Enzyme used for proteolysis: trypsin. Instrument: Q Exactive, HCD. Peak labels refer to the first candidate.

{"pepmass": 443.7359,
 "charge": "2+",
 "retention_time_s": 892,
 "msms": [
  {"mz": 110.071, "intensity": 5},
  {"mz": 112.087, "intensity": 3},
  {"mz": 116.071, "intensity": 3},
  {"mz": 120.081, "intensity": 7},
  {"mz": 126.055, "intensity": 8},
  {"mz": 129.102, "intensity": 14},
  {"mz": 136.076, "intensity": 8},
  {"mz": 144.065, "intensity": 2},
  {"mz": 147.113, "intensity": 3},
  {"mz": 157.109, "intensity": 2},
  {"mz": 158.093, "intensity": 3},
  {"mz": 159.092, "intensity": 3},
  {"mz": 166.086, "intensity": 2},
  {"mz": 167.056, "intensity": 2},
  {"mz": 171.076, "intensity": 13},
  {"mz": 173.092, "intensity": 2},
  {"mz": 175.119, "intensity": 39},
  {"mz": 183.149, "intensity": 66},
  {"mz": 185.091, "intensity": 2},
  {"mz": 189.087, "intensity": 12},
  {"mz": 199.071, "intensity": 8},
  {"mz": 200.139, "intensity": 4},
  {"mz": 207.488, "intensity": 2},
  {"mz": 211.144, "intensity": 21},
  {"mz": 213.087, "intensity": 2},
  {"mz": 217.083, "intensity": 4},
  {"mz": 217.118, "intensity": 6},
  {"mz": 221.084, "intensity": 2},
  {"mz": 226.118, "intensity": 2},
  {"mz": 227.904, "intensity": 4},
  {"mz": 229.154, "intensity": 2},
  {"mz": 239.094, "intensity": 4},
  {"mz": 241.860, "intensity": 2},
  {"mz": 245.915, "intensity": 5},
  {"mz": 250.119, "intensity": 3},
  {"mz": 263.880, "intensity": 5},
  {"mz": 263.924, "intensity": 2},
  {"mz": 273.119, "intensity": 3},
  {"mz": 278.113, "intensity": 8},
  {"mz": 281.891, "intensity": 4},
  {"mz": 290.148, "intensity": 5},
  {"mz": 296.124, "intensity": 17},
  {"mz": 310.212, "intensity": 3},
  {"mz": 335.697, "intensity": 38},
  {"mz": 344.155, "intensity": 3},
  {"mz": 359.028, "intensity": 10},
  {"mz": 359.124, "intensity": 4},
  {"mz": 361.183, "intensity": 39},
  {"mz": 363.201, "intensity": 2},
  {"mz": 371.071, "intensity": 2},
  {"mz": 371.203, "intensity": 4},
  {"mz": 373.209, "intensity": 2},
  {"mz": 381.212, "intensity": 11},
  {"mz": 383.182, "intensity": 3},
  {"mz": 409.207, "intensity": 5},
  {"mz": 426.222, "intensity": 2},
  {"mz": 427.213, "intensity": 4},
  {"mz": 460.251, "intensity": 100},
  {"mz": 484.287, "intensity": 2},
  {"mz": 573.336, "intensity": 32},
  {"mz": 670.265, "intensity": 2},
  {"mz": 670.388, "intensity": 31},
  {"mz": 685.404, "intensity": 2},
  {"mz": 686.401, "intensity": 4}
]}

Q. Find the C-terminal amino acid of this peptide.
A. Arginine, written R.

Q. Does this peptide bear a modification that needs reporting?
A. No.

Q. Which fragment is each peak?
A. 175.119 y1, 290.148 y2, 361.183 y3, 460.251 y4, 573.336 y5, 670.388 y6, 335.697 y6^2, 217.083 b2, 157.109 y1-H2O, 158.093 y1-NH3, 273.119 y2-NH3, 344.155 y3-NH3, 199.071 b2-H2O, 296.124 b3-H2O, 409.207 b4-H2O, 189.087 a2, 183.149 internal PI-CO, 185.091 internal SP, 211.144 internal PI, 310.212 internal PIV, 112.087 immonium R-NH3

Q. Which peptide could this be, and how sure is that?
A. ESPIVADR
Assignment confidence: 99%

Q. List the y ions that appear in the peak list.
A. y1, y2, y3, y4, y5 and y6.

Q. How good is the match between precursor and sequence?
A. The calculated m/z equals 443.7351; accordingly, the error equals +1.9 ppm.

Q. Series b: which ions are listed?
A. b2.